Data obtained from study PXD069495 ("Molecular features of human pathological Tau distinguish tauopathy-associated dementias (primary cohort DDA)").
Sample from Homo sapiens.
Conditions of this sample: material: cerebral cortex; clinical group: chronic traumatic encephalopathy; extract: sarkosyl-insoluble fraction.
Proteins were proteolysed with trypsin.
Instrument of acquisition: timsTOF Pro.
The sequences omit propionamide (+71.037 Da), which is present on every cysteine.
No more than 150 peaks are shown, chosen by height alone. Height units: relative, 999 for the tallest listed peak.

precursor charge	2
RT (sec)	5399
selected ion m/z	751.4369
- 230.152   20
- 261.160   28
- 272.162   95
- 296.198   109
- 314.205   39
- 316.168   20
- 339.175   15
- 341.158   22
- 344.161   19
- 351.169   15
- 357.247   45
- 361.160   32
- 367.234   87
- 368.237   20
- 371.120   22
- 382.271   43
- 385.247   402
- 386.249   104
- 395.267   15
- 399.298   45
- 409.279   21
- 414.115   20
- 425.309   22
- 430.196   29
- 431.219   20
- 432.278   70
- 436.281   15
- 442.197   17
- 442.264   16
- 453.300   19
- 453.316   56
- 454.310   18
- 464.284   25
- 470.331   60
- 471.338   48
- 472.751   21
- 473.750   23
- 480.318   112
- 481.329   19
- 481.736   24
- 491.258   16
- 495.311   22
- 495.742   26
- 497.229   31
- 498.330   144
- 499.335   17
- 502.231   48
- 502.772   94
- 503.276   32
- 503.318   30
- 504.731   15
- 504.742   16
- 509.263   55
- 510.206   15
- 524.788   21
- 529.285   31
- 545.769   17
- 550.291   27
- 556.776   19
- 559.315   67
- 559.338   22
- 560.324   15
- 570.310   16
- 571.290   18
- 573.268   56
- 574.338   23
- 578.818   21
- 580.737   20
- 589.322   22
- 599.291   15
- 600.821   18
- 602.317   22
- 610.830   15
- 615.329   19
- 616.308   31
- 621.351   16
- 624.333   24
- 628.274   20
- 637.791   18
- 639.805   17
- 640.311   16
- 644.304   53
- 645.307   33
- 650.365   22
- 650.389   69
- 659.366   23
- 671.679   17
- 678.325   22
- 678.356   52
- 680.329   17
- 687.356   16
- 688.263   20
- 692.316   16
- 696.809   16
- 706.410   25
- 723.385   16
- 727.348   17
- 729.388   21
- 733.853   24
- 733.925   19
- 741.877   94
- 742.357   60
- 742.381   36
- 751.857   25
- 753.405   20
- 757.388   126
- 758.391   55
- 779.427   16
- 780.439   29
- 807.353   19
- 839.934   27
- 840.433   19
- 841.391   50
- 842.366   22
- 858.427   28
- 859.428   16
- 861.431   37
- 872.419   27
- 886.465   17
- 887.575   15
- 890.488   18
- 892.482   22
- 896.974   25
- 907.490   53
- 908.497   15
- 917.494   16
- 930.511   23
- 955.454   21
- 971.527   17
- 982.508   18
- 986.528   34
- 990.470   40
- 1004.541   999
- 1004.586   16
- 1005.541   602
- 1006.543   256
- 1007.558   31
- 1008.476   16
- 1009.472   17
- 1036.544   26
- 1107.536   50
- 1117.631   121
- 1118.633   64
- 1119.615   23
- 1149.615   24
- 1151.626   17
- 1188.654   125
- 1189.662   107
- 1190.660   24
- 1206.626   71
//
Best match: LSIALPQEFAALTK
Match probability: 99%
Chemical formula: C70H116N16O20; Error: +2.7 ppm; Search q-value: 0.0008; Source protein: Liprin-alpha-3 (PPFIA3, O75145); Cleavage: one end was not made by the enzyme; Residues the ladder does not order: L1-I3, A11-K14
Fragment annotation: 1004.541: y9; 1005.541: y9 isotope; 385.247: b4; 1006.543: y9 2nd isotope; 498.330: b5; 1188.654: y11; 1117.631: y10; 480.318: b5-H2O; 296.198: b3-H2O; 1189.662: y11 isotope; 386.249: b4 isotope; 272.162: int. SIA; 502.772: y9++; 367.234: b4-H2O; 432.278: y4; 650.389: y6; 559.315: y10++; 1118.633: y10 isotope; 470.331: a5; 573.268: int. PQEFA; 907.490: y8; 644.304: int. PQEFAA; 502.231: int. PQEF; 357.247: a4; 314.205: b3; 986.528: y9-H2O; 645.307: int. PQEFAA isotope; 503.276: y9++ isotope; 503.318: y5; 706.410: b7-NH3; 1190.660: y11 2nd isotope; 368.237: b4-H2O isotope; 230.152: y2-H2O; 982.508: b9-NH3; 499.335: b5 isotope; 779.427: y7; 395.267: int. IALP; 908.497: y8 isotope